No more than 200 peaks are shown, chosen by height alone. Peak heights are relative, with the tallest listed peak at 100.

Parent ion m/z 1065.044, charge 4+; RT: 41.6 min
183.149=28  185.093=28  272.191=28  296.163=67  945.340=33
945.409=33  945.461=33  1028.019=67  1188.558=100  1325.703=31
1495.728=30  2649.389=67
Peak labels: b10 = 1188.558, b3 = 296.163, y19++ = 1028.019, y25 = 2649.389, b17++ = 945.461, internal PS = 185.093
ID: (pyro)-QLAYAERFPEFATTPSPSLLGPSSDLFDDIVSPPVTRPR
How sure: 60%
Neutral mass: 4256.147 Da

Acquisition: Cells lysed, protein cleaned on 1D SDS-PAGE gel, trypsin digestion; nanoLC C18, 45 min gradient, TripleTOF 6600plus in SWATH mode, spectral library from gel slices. Sample conditions: organism: Schwanniomyces etchellsii; strain: CECT 11406; material: yeast cells. The protease used was trypsin. Spectra from TripleTOF 6600+.